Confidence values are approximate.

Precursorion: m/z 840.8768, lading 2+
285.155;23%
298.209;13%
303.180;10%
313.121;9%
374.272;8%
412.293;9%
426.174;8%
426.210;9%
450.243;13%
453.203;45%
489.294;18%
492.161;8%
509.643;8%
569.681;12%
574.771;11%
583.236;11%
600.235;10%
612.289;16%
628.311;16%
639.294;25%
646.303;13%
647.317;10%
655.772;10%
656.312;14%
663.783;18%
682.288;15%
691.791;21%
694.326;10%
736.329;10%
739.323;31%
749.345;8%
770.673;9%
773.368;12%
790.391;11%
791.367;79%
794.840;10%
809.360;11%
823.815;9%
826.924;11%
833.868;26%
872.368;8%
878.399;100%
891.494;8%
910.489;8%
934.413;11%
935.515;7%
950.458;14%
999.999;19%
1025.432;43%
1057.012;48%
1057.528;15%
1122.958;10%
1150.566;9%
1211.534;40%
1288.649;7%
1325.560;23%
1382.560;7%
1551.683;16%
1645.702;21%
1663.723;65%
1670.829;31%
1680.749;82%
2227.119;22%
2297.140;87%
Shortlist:
* GQLGNWM(+15.99)SPDEFQR (secure)
Mods: oxidation on M7; Error: +1.7 ppm; Backbone bonds with an ion: 9 of 13; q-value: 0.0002; Protein match: Phosphoenolpyruvate carboxykinase [GTP], mitochondrial (Pck2, Q8BH04); Measured neutral mass: 1679.739 Da; Stretches of unproven order: G1-L3, D10-E11, Q13-R14
Fragment ions: y7 (878.399), precursor (1680.749), y6 (791.367), b5-17 (453.203), y8 (1025.432), y9 (1211.534), y12-18(2+) (739.323), b6-17 (639.294), internal LGN (285.155), y10 (1325.560), y11(2+) (691.791), b6 (656.312), y3 (450.243), y6-18 (773.368), y2 (303.180), y5 (694.326), b8-18 (872.368), y11 (1382.560)

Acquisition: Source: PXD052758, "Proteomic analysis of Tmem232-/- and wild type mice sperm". Taxonomy: Mus musculus. Sample conditions: material: sperm from caudal epididymis; time: 8 weeks old; multiplexed genotypes: Tmem232 knockout and wild type. Proteins were subjected to digestion with trypsin. Instrument | timsTOF Pro. Where isotope peaks gave a fragment's charge, it was converted to its singly charged m/z.